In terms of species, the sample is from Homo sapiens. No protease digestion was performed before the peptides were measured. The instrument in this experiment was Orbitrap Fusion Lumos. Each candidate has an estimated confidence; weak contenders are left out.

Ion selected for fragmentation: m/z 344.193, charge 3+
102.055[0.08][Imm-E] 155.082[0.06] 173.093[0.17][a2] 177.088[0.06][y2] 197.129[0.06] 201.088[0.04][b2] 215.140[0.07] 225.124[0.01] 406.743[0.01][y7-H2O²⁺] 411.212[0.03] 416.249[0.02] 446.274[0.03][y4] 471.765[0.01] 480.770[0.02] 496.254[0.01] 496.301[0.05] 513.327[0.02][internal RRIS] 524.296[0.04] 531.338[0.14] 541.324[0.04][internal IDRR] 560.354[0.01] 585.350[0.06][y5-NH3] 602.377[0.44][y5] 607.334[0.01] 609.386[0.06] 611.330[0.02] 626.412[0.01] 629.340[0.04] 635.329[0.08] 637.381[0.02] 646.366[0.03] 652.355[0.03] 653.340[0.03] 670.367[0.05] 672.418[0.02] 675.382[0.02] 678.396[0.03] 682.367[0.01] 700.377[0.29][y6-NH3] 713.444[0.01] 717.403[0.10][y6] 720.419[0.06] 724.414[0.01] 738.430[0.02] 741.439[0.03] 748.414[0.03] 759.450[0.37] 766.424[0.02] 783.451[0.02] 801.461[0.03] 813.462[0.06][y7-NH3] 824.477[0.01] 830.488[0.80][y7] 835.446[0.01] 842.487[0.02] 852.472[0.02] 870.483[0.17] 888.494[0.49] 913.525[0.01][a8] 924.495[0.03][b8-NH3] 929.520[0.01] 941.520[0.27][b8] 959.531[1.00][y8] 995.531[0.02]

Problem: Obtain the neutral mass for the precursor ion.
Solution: 1029.557 Da. Working: subtract the proton mass 1.00728 from the m/z, then multiply by 3.

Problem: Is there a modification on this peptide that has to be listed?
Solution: No modification to report.

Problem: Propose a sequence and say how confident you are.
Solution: AEIDRRISA
Match confidence: firm, 99%